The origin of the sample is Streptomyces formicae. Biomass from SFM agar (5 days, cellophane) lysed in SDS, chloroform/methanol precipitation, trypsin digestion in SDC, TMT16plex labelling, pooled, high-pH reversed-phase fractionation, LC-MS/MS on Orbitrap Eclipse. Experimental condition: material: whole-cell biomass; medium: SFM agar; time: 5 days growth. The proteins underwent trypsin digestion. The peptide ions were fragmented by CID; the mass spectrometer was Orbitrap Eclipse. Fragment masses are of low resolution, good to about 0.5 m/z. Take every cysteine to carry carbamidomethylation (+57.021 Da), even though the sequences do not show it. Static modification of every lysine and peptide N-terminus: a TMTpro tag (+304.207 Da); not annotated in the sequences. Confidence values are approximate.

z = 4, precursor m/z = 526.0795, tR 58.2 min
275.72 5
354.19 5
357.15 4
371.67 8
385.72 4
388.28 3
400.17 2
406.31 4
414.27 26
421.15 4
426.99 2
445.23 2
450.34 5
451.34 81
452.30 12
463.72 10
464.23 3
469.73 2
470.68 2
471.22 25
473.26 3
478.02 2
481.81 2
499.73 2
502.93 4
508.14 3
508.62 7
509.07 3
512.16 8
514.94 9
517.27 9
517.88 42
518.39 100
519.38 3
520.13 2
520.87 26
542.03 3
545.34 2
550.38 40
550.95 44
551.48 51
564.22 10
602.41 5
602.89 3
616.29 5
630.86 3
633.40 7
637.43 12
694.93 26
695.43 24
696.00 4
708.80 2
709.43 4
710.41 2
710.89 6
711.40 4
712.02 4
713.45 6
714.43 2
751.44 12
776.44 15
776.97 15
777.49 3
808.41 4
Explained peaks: 451.34 [y_1], 452.30 [y_1 isotope], 518.39 [b_4²⁺], 550.38 [y_2], 694.93 [b_8²⁺], 713.45 [y_3], 714.43 [y_3 isotope], 776.44 [b_9²⁺]
Candidates, best first:
#1 KNLAPAGQYVK - 0.99
Monoisotopic mass: 2100.2877 Da
Error: +0.6 ppm
Cleavages seen: 4 of 10
Taxon: Streptomyces formicae
Residues whose order the peaks leave open: K1-A4, P5-Q8